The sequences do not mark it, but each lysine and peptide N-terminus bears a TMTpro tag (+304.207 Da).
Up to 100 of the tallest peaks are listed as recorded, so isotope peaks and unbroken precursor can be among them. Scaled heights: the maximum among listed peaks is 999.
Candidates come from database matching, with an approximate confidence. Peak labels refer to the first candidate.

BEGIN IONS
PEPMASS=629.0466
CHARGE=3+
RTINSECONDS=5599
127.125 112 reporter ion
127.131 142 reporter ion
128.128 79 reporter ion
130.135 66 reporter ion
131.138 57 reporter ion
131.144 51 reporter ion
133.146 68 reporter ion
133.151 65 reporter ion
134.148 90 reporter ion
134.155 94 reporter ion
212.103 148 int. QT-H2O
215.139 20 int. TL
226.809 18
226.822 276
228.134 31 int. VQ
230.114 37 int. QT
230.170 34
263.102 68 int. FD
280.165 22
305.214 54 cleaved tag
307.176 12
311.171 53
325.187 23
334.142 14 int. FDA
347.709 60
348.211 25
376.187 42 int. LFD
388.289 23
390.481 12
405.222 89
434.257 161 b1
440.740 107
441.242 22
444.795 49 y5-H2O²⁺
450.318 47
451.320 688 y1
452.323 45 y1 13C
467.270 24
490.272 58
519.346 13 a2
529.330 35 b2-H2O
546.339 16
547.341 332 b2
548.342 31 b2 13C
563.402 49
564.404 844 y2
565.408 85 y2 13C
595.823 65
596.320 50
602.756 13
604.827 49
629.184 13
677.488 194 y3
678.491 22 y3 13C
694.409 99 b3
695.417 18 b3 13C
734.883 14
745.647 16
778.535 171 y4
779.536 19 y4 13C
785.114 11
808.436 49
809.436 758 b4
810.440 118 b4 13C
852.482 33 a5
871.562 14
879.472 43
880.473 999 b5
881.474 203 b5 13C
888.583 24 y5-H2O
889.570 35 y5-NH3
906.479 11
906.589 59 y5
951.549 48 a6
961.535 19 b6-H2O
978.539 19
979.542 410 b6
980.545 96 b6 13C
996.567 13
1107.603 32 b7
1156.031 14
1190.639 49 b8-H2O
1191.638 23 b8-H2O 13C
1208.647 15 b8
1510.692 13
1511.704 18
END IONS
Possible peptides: {"ELFDAVQTLLK": "firm, 99%"}
PTMs: only the fixed ones | Monoisotopic mass: 1884.1217 Da | Precursor mass error: -2.0 ppm | Bond coverage: 10 of 10 | Precursor neutral mass: 1884.118 Da

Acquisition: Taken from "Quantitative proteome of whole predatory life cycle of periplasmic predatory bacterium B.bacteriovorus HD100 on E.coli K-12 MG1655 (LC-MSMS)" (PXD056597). The sample comes from Bdellovibrio bacteriovorus HD100. The protease used was trypsin. The data come from Orbitrap Fusion Lumos.